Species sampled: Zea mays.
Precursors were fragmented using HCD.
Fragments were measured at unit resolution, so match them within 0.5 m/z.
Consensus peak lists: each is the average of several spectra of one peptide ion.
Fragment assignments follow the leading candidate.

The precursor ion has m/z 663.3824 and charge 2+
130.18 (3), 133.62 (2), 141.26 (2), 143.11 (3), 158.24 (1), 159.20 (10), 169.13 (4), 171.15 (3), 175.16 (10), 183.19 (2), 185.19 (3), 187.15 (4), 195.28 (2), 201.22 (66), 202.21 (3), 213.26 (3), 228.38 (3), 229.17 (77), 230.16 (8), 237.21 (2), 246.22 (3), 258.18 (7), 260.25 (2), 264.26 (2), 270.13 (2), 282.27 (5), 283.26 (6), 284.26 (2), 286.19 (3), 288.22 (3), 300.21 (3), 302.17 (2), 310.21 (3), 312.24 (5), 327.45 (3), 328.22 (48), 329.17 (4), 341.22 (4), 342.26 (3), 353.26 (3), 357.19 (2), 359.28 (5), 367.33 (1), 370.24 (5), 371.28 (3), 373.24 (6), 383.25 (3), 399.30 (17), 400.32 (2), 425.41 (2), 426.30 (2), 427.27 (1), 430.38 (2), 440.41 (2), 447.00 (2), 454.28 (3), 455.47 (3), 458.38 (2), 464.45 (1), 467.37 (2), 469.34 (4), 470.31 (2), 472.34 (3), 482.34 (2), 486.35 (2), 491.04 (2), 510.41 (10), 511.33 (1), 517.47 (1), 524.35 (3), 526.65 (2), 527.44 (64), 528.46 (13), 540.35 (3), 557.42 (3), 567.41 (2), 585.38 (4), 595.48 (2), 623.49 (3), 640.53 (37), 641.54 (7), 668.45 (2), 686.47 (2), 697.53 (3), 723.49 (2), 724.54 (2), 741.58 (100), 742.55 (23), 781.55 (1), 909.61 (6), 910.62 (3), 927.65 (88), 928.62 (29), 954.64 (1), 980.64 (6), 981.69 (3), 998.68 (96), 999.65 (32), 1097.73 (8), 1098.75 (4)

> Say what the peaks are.
175.16 y1 +R, 246.22 y2 +A, 359.28 y3 +L, 430.38 y4 +A, 527.44 y5 +P, 640.53 y6 +L, 741.58 y7 +T, 927.65 y8 +W, 998.68 y9 +A, 1097.73 y10 +V, 229.17 b2 +DL, 328.22 b3 +V, 399.30 b4 +A, 585.38 b5 +W, 686.47 b6 +T, 510.41 y5-NH3, 623.49 y6-NH3, 723.49 y7-H2O, 909.61 y8-H2O, 980.64 y9-H2O, 310.21 b3-H2O, 201.22 a2, 300.21 a3, 557.42 a5, 159.20 imm. W, 400.32 b4 isotope, 511.33 y5-NH3 isotope, 528.46 y5 isotope, 641.54 y6 isotope, 742.55 y7 isotope, 928.62 y8 isotope, 999.65 y9 isotope, 1098.75 y10 isotope

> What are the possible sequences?
DLVAWTLPALAR (prob. 0.99)

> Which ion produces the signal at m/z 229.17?
You are looking at b2 at m/z 229.17, which corresponds to the first 2 residues (DL), charge 1+.

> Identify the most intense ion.
m/z 741.58 corresponds to y7, i.e. the last 7 residues (TLPALAR), charge 1+.

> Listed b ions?
b2, b3, b4, b5 and b6.

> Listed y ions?
y1, y2, y3, y4, y5, y6, y7, y8, y9 and y10.